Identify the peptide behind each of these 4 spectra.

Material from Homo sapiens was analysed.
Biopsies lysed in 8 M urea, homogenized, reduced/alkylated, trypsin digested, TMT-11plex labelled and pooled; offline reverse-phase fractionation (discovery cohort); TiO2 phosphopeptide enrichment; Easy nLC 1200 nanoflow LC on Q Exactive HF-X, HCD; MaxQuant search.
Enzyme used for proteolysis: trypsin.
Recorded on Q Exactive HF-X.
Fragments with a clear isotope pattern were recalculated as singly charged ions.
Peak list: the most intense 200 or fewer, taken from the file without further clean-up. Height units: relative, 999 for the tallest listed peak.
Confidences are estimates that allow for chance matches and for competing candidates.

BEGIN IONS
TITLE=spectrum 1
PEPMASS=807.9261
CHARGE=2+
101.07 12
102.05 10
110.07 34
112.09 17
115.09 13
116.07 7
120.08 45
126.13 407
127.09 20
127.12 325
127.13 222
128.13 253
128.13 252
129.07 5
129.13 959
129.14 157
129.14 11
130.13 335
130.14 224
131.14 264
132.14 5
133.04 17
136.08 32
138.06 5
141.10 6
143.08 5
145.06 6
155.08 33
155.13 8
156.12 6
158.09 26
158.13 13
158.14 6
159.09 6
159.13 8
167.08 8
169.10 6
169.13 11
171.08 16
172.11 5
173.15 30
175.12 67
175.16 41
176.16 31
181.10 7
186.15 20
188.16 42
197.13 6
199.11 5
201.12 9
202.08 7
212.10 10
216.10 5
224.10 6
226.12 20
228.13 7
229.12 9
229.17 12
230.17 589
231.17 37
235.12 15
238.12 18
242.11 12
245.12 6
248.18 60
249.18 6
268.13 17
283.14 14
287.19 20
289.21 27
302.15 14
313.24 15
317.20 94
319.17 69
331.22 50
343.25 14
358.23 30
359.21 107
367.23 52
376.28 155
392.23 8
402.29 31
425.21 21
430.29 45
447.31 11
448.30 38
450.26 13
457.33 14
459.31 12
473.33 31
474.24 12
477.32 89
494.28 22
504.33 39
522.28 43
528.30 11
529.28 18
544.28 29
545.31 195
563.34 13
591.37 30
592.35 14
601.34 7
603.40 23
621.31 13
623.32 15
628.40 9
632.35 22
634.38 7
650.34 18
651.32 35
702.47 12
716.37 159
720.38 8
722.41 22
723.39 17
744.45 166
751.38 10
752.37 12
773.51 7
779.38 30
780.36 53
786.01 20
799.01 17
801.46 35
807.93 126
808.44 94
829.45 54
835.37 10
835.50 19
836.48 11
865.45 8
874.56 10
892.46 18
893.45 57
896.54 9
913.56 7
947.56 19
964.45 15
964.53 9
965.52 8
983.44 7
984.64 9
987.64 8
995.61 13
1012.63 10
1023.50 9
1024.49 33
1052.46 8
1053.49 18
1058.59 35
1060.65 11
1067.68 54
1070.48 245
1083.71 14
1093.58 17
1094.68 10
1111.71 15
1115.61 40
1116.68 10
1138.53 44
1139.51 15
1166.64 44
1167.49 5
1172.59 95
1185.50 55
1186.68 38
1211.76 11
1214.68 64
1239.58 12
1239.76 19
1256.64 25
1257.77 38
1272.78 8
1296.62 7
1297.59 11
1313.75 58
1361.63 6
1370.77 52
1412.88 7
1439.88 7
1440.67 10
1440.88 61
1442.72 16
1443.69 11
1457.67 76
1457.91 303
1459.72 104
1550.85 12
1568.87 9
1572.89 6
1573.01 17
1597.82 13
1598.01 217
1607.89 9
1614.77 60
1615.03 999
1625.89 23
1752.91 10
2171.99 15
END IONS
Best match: [TMT6plex]-EYQ[Deamidated]ELMNTK[TMT6plex], 85%
Mass error: -0.0 ppm
Ions assigned: 129.13 [tag reporter], 230.17 [cleaved tag], 126.13 [tag reporter], 130.13 [tag reporter], 127.12 [tag reporter], 131.14 [tag reporter], 128.13 [tag reporter], 128.13 [tag reporter], 130.14 [tag reporter], 127.13 [tag reporter], 129.14 [tag reporter], 376.28 [y1], 807.93 [parent^2], 359.21 [b1], 477.32 [y2], 893.45 [b5], 780.36 [b4], 331.22 [a1], 1138.53 [b7], 522.28 [b2], 231.17 [cleaved tag 13C], 651.32 [b3], 1024.49 [b6], 136.08 [immonium Y], 591.37 [y3], 1256.64 [y8], 722.41 [y4], 494.28 [a2], 835.50 [y5], 1093.58 [y7], 623.32 [a3], 752.37 [a4], 459.31 [y2-H2O], 1239.58 [b8], 129.14 [tag reporter], 102.05 [immonium E], 964.53 [y6], 865.45 [a5], 132.14 [tag reporter 13C]

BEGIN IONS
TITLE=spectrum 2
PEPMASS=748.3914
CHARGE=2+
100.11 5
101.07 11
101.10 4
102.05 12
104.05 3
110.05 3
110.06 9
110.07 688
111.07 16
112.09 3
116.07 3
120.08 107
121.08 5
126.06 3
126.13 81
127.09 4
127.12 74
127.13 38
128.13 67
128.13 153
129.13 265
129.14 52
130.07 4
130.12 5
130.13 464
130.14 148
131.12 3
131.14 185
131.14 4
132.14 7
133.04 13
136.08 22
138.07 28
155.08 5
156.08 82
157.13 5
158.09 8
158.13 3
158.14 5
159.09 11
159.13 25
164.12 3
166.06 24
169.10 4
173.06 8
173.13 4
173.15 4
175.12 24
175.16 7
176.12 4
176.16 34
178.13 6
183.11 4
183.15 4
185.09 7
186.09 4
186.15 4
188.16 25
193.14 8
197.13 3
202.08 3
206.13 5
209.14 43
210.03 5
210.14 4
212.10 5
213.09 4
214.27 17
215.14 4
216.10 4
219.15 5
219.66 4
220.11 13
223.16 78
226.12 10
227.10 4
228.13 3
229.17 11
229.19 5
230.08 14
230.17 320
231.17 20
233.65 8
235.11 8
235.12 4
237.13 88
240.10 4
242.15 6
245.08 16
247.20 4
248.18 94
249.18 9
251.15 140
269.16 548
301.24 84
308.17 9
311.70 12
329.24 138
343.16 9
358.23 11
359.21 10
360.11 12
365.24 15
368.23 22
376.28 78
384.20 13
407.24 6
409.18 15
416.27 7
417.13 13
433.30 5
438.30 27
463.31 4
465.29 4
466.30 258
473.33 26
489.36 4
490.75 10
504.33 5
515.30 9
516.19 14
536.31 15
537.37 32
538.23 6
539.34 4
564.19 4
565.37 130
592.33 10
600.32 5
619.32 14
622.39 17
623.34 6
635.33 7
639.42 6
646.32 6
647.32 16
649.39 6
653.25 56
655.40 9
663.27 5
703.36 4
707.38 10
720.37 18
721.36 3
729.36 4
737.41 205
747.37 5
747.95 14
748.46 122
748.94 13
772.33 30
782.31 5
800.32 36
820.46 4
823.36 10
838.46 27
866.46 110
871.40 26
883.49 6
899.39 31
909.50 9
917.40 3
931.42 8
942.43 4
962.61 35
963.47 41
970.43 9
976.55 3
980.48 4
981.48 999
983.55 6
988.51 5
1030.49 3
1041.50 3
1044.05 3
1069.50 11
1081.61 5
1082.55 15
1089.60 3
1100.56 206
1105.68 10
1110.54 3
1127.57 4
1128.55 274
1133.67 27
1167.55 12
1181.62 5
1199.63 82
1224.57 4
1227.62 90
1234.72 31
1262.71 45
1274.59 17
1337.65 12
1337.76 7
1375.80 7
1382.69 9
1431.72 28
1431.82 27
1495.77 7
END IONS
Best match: [TMT6plex]-VHVGDEDFVHL, 99%
Mass error: +0.8 ppm
Specificity: one end was not made by the enzyme
Ions assigned: 981.48 [b7], 110.07 [immonium H], 269.16 [y2], 130.13 [tag reporter], 230.17 [cleaved tag], 1128.55 [b8], 129.13 [tag reporter], 466.30 [b2], 1100.56 [a8], 737.41 [b5], 131.14 [tag reporter], 128.13 [tag reporter], 130.14 [tag reporter], 251.15 [y2-H2O], 329.24 [b1], 565.37 [b3], 866.46 [b6], 120.08 [immonium F], 1227.62 [b9], 237.13 [int. HV], 301.24 [a1], 1199.63 [a9], 126.13 [tag reporter], 127.12 [tag reporter], 128.13 [tag reporter], 129.14 [tag reporter], 209.14 [int. HV-CO], 963.47 [b7-H2O], 127.13 [tag reporter], 537.37 [a3], 838.46 [a6], 438.30 [a2], 368.23 [y3], 231.17 [cleaved tag 13C], 622.39 [b4], 245.08 [int. DE], 111.07 [immonium H 13C], 409.18 [int. HVGD], 384.20 [int. FVH], 417.13 [int. GDED], 1167.55 [y10], 360.11 [int. DED], 102.05 [immonium E], 515.30 [y4], 173.06 [int. GD], 931.42 [y8], 1495.77 [parent], 132.14 [tag reporter 13C], 121.08 [immonium F 13C], 210.14 [int. HV-CO 13C], 131.14 [tag reporter], 1030.49 [y9], 1110.54 [b8-H2O]

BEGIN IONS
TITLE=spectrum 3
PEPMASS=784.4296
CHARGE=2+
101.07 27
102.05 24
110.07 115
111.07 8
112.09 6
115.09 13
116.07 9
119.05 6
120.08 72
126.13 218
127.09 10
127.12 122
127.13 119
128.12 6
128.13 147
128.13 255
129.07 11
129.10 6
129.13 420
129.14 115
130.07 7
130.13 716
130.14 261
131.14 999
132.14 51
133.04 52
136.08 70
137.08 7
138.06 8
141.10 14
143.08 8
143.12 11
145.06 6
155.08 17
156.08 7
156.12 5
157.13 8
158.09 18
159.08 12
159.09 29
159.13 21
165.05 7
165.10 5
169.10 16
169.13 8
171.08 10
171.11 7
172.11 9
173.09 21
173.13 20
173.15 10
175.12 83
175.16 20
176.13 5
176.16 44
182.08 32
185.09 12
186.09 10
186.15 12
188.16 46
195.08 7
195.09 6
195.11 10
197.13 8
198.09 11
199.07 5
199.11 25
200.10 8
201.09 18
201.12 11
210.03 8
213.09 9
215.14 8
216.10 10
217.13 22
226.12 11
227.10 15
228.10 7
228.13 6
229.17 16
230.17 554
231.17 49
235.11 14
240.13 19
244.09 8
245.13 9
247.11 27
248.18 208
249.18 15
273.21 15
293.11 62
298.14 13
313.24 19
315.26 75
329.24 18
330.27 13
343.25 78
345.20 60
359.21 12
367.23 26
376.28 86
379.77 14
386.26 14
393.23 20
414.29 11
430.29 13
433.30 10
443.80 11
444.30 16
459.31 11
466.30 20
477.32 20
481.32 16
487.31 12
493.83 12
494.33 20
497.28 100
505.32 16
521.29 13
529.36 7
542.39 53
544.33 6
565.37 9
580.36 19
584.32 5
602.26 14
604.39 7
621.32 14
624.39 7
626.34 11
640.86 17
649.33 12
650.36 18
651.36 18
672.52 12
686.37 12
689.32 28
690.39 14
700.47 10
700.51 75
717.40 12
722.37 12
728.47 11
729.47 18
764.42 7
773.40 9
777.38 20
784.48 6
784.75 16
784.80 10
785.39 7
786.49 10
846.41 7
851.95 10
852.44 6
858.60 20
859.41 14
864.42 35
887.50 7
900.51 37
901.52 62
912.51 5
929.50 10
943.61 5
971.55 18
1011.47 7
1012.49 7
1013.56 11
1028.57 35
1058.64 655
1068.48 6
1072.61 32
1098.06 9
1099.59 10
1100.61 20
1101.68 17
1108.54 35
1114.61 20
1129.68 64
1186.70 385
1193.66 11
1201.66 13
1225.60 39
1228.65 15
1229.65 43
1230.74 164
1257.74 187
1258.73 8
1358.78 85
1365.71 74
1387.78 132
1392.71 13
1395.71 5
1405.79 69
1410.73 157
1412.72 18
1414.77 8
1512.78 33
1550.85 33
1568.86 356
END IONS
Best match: [TMT6plex]-IK[TMT6plex]WGDAGAEY, 99%
Mass error: -0.1 ppm
Specificity: one end was not made by the enzyme
Ions assigned: 131.14 [tag reporter], 130.13 [tag reporter], 1058.64 [b5], 230.17 [cleaved tag], 129.13 [tag reporter], 1186.70 [b7], 130.14 [tag reporter], 128.13 [tag reporter], 126.13 [tag reporter], 1257.74 [b8], 128.13 [tag reporter], 127.12 [tag reporter], 127.13 [tag reporter], 129.14 [tag reporter], 343.25 [b1], 315.26 [a1], 700.51 [b2], 136.08 [immonium Y], 1129.68 [b6], 293.11 [y2-H2O], 132.14 [tag reporter 13C], 231.17 [cleaved tag 13C], 1225.60 [y9], 182.08 [y1], 159.09 [immonium W], 102.05 [immonium E], 858.60 [a3], 1101.68 [a6], 672.52 [a2], 200.10 [int. AGA], 1258.73 [b8 13C], 244.09 [int. GDA], 137.08 [immonium Y 13C], 128.12 [tag reporter], 943.61 [b4]

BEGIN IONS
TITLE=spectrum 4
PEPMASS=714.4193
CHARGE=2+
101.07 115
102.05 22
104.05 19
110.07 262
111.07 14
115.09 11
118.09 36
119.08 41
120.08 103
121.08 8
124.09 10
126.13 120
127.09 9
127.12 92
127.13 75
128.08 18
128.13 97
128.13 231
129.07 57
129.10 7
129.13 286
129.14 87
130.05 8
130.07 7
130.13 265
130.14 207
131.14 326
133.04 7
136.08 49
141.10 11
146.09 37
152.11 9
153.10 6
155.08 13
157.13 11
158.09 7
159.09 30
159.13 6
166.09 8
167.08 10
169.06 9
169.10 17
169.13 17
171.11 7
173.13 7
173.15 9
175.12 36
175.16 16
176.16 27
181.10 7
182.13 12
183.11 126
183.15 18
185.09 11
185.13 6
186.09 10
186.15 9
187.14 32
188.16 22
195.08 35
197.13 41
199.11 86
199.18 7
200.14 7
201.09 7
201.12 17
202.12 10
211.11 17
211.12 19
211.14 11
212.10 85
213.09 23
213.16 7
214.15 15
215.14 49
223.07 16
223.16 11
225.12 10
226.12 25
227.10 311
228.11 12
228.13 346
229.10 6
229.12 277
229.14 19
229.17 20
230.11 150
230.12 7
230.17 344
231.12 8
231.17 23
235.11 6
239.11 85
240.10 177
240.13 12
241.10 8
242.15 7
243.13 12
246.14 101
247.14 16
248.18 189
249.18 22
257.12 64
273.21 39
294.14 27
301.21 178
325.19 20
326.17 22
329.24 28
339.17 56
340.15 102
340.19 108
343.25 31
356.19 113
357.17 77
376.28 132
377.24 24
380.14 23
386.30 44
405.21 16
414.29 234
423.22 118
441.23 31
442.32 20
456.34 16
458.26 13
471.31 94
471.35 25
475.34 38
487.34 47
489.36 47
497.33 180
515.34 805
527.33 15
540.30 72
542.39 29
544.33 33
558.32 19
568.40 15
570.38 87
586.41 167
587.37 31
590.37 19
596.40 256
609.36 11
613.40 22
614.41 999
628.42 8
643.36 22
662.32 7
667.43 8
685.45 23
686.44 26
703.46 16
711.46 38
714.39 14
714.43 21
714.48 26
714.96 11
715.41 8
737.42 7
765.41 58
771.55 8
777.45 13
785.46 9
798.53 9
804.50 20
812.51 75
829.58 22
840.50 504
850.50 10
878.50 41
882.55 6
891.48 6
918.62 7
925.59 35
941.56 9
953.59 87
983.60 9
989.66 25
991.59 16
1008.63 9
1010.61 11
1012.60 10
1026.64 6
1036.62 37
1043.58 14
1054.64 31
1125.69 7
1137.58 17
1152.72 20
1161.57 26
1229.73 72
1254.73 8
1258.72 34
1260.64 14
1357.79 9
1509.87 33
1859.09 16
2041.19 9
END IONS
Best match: [TMT6plex]-ALTVPELTQQV, 99%
Mass error: +0.4 ppm
Specificity: one end was not made by the enzyme
Ions assigned: 614.41 [b4], 515.34 [b3], 840.50 [b6], 228.13 [y2-H2O], 230.17 [cleaved tag], 131.14 [tag reporter], 227.10 [int. PE], 129.13 [tag reporter], 229.12 [y2-NH3], 130.13 [tag reporter], 596.40 [b4-H2O], 414.29 [b2], 128.13 [tag reporter], 130.14 [tag reporter], 497.33 [b3-H2O], 301.21 [b1], 586.41 [a4], 230.11 [int. TQ], 183.11 [int. TV-H2O], 126.13 [tag reporter], 101.07 [immonium Q], 356.19 [y3-H2O], 340.19 [int. PEL], 246.14 [y2], 128.13 [tag reporter], 127.12 [tag reporter], 953.59 [b7], 129.14 [tag reporter], 199.11 [int. PE-CO], 212.10 [int. TQ-H2O], 357.17 [y3-NH3], 812.51 [a6], 127.13 [tag reporter], 257.12 [int. QQ], 215.14 [int. LT], 487.34 [a3], 386.30 [a2], 197.13 [int. VP], 273.21 [a1], 711.46 [b5], 1036.62 [b8-H2O], 118.09 [y1], 925.59 [a7], 187.14 [int. LT-CO], 441.23 [int. PELT], 1054.64 [b8], 231.17 [cleaved tag 13C], 102.05 [immonium E], 326.17 [int. VPE], 229.14 [y2-H2O 13C], 201.12 [int. TV], 169.13 [int. VP-CO], 243.13 [int. EL], 228.11 [int. PE 13C], 202.12 [int. TQ-CO], 225.12 [int. EL-H2O], 231.12 [int. TQ 13C], 173.13 [int. TV-CO], 1026.64 [a8]